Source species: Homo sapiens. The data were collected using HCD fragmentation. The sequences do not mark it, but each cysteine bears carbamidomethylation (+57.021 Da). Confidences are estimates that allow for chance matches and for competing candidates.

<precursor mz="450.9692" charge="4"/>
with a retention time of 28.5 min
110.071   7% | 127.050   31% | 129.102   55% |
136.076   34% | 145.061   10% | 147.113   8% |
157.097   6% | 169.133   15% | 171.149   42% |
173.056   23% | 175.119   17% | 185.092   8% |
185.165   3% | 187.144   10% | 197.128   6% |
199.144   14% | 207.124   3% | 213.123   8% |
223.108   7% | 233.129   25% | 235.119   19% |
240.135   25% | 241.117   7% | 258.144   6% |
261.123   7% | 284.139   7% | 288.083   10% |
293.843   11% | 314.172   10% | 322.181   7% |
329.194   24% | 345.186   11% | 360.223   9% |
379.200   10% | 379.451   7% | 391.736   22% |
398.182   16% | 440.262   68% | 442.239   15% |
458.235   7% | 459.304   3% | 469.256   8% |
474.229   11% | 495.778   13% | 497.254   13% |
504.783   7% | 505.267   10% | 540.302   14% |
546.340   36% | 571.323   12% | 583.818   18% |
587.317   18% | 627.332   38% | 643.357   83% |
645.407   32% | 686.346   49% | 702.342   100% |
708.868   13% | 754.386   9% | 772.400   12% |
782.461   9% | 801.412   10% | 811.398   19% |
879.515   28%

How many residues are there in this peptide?
Residues: 17.

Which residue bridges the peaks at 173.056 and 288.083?
The spacing comes out at 115.027. That corresponds to aspartate (D), residue mass 115.027.

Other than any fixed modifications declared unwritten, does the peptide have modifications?
No, none to report.

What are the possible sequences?
GDDPYSSAEPHVSGVKR
Conf.: very strong, 99%
Not ruled out: -

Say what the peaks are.
  175.119 y1
  459.304 y4
  546.340 y5
  645.407 y6
  782.461 y7
  391.736 y7^2
  879.515 y8
  440.262 y8^2
  293.843 y8^3
  504.783 y9^2
  540.302 y10^2
  583.818 y11^2
  627.332 y12^2
  708.868 y13^2
  505.267 y14^3
  379.200 y14^4
  173.056 b2
  288.083 b3
  495.778 y9-H2O^2
  145.061 a2
  110.071 immonium H
  136.076 immonium Y
  379.451 y14^4+i